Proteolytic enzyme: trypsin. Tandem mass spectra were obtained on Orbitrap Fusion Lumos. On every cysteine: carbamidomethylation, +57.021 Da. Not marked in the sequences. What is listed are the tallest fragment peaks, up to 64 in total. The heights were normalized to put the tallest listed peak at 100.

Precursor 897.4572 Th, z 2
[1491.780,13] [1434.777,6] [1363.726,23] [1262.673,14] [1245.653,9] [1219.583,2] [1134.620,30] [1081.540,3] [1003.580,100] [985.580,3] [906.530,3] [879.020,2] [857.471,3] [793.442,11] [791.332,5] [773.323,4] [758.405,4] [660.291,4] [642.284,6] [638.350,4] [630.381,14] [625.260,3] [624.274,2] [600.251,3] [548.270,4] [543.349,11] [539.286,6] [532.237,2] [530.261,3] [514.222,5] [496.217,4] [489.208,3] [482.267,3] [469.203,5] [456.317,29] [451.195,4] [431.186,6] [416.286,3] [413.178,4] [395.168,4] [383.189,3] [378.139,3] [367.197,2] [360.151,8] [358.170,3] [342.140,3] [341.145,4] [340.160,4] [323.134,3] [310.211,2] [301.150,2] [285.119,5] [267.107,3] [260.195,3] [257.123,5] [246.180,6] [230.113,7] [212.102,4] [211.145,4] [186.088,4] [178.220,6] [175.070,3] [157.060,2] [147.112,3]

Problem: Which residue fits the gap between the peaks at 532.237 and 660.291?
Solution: Observed 128.054, residue mass 128.059, matched to glutamine (Q).

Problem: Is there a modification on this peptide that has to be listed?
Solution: No, there is none to report.

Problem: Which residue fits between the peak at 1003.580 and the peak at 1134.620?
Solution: The distance between the peaks is 131.040, which fits the residue mass of methionine (M), 131.040.

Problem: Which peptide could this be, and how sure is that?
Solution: SSQGATQMPLYSSPIVK, probability 99%

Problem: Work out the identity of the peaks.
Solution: 147.112 -> y1; 157.060 -> b2-H2O; 175.070 -> b2; 186.088 -> internal QG; 211.145 -> internal PL; 212.102 -> internal TQ-H2O; 230.113 -> internal TQ; 246.180 -> y2; 257.123 -> internal QGA; 285.119 -> b3-H2O; 301.150 -> internal ATQ; 310.211 -> internal PIV; 342.140 -> b4-H2O; 358.170 -> internal QGAT; 360.151 -> b4; 413.178 -> b5-H2O; 431.186 -> b5; 456.317 -> y4; 514.222 -> b6-H2O; 532.237 -> b6; 543.349 -> y5; 548.270 -> internal PLYSS; 630.381 -> y6; 642.284 -> b7-H2O; 660.291 -> b7; 773.323 -> b8-H2O; 791.332 -> b8; 793.442 -> y7; 906.530 -> y8; 985.580 -> y9-H2O; 1003.580 -> y9; 1134.620 -> y10; 1245.653 -> y11-NH3; 1262.673 -> y11; 1363.726 -> y12; 1434.777 -> y13; 1491.780 -> y14

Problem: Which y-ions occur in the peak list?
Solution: y1, y2, y4, y5, y6, y7, y8, y9, y10, y11, y12, y13 and y14.

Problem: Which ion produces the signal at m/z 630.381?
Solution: The peak at m/z 630.381 is assigned to y6, which represents the last 6 residues (SSPIVK), charge 1+.